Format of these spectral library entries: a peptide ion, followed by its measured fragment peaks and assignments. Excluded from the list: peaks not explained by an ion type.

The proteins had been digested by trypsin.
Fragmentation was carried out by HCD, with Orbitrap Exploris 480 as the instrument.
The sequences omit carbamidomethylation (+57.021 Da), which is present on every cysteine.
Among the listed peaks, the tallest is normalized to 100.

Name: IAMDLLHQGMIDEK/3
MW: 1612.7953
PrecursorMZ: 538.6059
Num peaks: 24
102.055 13 imm. E
104.053 29 imm. M
110.072 27 imm. H
129.102 32 y1-H2O
130.087 20 y1-NH3
147.113 34 y1
157.133 93 a2
185.128 95 b2
258.145 45 y2-H2O
276.156 41 y2
318.113 27 int(AMD)
360.158 22 int(MDL)
391.180 23 y3
431.198 18 b4
479.224 27 y8²⁺
535.765 12 y9²⁺
592.310 19 y10²⁺
649.824 36 y11²⁺
692.329 31 y6
715.344 62 y12²⁺
750.863 100 y13²⁺
820.392 19 y7
957.445 61 y8
1070.531 19 y9
Reliability: near certain

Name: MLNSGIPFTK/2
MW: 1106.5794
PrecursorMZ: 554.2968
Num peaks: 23
104.053 42 imm. M
120.081 16 imm. F
129.102 17 y1-H2O
130.086 5 y1-NH3
147.113 12 y1
202.082 6 int(NS)
217.137 100 a2
228.133 5 int(LN)
245.131 25 b2
248.160 12 y2
259.104 4 int(NSG)
346.177 5 int(PFT)
359.174 4 b3
372.190 4 int(LNSG)
474.274 4 y4-H2O
492.282 67 y4
662.391 10 y6
749.421 20 y7
845.453 5 y8-H2O
846.439 10 y8-NH3
863.462 45 y8
959.532 5 y9-NH3
976.543 9 y9
Reliability: near certain

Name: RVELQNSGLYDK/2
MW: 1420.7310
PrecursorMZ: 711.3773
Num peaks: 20
129.102 66 y1-H2O
130.086 36 y1-NH3
136.076 64 imm. Y
147.113 93 y1
244.128 12 y2-H2O
262.139 80 y2
385.220 13 b3
425.203 55 y3
433.726 13 b8-H2O²⁺
595.309 10 y5
626.359 24 b5
682.339 22 y6
702.859 81 precursor-NH3²⁺
827.432 15 b7
884.457 60 b8
969.547 38 a9
997.542 100 b9
1132.611 23 a10
1160.606 62 b10
1275.632 72 b11
Reliability: very likely

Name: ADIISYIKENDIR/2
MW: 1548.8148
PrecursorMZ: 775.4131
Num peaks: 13
175.119 46 y1
288.203 100 y2
300.156 58 b3
569.294 21 y9²⁺
625.841 20 y10²⁺
646.319 19 y5
766.398 18 precursor-H2O²⁺
766.900 20 precursor-NH3²⁺
887.499 36 y7
1050.552 37 y8
1137.589 85 y9
1250.670 21 y10
1262.621 33 b11
Reliability: near certain